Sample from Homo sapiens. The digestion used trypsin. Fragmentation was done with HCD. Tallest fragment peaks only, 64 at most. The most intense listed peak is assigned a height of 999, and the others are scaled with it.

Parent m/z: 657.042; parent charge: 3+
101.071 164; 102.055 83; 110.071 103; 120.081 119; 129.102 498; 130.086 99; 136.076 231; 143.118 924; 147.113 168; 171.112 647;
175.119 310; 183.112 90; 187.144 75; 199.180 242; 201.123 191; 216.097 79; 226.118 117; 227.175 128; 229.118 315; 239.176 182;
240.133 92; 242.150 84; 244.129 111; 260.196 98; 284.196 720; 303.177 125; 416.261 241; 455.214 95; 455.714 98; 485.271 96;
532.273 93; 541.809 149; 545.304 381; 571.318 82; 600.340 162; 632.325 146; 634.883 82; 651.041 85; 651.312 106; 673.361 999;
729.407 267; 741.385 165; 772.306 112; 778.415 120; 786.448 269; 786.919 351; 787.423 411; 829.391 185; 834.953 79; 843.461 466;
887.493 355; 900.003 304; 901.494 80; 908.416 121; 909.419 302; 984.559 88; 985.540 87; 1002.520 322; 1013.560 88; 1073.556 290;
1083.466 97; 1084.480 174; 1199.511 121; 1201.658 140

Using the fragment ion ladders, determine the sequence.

The precursor m/z of 657.042 at charge 3+ translates to a neutral mass of 1968.104 Da.

From a start of water plus a proton (19.018), the y ions read from the C-terminal end:
y1 175.119: +156.101 = R
y2 303.177: +128.058 = Q
y3 416.261: +113.084 = L/I
y4 545.304: +129.043 = E
y5 673.361: +128.057 = Q
y6 786.448: +113.087 = L/I
y7 887.493: +101.045 = T
y8 1002.520: +115.027 = D
y9 1073.556: +71.036 = A
y10 1201.658: +128.102 = K
Final y -> MH+: 767.45 = an open gap

Series: b; read from: N-terminus; start: a proton (1.007):
b2 171.112: +170.105 = a mass that would fit A + V, or G + L/I
b3 284.196: +113.084 = L/I

From b 284.196, y 1201.658 and the neutral mass: 484.26 = an open gap

That gives <gap 170.105>L<gap 484.26>KADTLQELQR; these steps do not settle the rest. Each L may be isoleucine.

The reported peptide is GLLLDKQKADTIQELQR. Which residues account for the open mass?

GL accounts for the 170.105 gap (calc. 170.106).
LDKQ accounts for the 484.26 gap (calc. 484.265).
Its calculated mass is 1968.100 Da, and the precursor gives 1968.104.

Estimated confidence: firm
What each peak is:
101.071 → immonium Q
102.055 → immonium E
143.118 → a2
171.112 → b2
175.119 → y1
199.180 → int LL-CO
201.123 → int LD-CO
227.175 → int LL
229.118 → int LD
242.150 → int IQ
244.129 → int DK
284.196 → b3
303.177 → y2
416.261 → y3
485.271 → int LDKQ
541.809 → b10++
545.304 → y4
600.340 → y15+++
651.041 → prec-H2O+++
673.361 → y5
729.407 → y12++
786.448 → y6
786.919 → y13++
787.423 → y13++ M+1
834.953 → y14-NH3++
843.461 → y14++
887.493 → y7
900.003 → y15++
1002.520 → y8
1073.556 → y9
1201.658 → y10